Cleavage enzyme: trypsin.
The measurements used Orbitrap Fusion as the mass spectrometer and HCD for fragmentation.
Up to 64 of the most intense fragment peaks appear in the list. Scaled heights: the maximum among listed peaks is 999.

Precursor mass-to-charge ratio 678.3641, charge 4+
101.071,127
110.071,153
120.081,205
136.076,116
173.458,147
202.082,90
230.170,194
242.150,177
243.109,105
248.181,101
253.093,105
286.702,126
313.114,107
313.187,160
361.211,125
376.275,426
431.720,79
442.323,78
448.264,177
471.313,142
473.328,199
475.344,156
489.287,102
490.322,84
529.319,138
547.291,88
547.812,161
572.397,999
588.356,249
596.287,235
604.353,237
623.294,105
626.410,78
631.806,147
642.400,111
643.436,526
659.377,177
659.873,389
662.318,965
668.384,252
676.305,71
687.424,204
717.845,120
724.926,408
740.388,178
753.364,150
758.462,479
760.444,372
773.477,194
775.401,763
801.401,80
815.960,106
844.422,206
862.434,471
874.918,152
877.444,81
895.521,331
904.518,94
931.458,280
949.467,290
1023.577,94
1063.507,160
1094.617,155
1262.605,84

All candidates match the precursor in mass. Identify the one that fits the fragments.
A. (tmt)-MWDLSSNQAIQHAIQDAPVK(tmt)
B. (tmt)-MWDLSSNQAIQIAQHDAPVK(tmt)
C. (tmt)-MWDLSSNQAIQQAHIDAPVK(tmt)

B, (tmt)-MWDLSSNQAIQIAQHDAPVK(tmt).

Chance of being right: 99%
Assignments:
imm(Q)	101.071
imm(H)	110.071
internal SN	202.082
whole tag	230.170
internal IQ	242.150
internal NQ	243.109
internal HD	253.093
y3++	286.702
internal QAI	313.187
b1	361.211
y1	376.275
y6++	448.264
y2	475.344
b2	547.291
y8++	547.812
y3	572.397
y9++	604.353
y4-NH3	626.410
y4	643.436
y10-H2O++	659.377
y10-NH3++	659.873
b3	662.318
y10++	668.384
y11++	724.926
y5	758.462
y12++	760.444
b4	775.401
y13-NH3++	815.960
b5-H2O	844.422
b5	862.434
y6	895.521
b6-H2O	931.458
b6	949.467
y7	1023.577
b7	1063.507
y8	1094.617
b9	1262.605